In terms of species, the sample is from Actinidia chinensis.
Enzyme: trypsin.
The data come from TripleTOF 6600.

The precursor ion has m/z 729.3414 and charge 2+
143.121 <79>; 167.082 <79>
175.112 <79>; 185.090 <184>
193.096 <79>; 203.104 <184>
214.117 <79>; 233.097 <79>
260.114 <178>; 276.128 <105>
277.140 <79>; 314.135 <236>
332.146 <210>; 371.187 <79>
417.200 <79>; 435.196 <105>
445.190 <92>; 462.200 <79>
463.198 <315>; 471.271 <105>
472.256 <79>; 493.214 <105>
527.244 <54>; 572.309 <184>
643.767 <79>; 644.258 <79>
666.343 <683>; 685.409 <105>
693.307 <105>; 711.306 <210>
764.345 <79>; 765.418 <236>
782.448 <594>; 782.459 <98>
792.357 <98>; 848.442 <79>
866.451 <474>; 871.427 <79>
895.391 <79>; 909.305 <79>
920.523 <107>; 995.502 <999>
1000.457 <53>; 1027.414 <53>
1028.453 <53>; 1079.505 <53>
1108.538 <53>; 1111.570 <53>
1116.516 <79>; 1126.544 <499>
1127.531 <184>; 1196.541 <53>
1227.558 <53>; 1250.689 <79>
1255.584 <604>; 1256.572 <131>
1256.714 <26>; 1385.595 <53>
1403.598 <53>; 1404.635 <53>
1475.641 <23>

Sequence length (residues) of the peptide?
The peptide is 13 residues long.

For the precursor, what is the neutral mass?
1456.668 Da = 2 × (m/z − 1.00728).

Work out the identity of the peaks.
666.343 y6+ | 765.418 y7+ | 866.451 y8+ | 995.502 y9+ | 1126.544 y10+ | 1255.584 y11+ | 203.104 b2+ | 332.146 b3+ | 792.357 b7+ | 848.442 y8-H2O+ | 1108.538 y10-H2O+ | 185.090 b2-H2O+ | 314.135 b3-H2O+ | 764.345 a7+

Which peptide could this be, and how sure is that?
TTEMETVYDLGAK
Confidence: 0.99
Competing matches: none in contention

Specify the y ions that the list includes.
y6, y7, y8, y9, y10 and y11.